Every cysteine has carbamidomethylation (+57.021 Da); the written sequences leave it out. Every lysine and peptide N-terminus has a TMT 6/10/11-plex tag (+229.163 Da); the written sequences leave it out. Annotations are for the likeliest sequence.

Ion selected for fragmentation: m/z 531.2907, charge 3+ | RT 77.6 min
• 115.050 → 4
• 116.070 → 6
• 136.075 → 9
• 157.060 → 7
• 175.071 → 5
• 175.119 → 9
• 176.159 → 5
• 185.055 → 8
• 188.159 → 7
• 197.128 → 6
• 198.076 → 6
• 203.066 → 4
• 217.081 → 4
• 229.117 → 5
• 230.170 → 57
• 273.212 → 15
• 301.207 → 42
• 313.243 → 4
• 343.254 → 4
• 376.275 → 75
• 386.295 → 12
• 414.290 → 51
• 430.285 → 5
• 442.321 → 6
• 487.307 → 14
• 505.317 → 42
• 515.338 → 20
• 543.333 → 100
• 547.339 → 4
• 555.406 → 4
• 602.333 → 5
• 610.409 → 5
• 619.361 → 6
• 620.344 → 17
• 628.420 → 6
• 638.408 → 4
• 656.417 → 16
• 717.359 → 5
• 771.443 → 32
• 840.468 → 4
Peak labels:
y1 376.275
y2 505.317
y3 620.344
b1 301.207
b2 414.290
b3 543.333
b4 656.417
b5 771.443
y2-H2O 487.307
y3-H2O 602.333
y4-NH3 717.359
b4-H2O 638.408
b6-H2O 840.468
a1 273.212
a2 386.295
a3 515.338
a4 628.420
internal-DS-CO 175.071
internal-DS-H2O 185.055
internal-DS 203.066
internal-LD 229.117
tag ion 230.170
Potential peptides: {"ALELDSNN(deam)EK": 0.85, "ALELDSN(deam)NEK": 0.15}
The peaks do not settle the modification site.
Modifications: deamidation on N8 | Chemical formula: C62[13C]8H116N14[15N]2O25 | Calculated monoisotopic mass: 1590.8507 Da | Precursor mass error: -0.2 ppm | Cleavages seen: 8 of 9 | Species: Homo sapiens | Residues the ladder does not order: S6-N7

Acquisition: Sample source (organism): Homo sapiens. Cleavage enzyme: trypsin. The measurements were made on Q Exactive.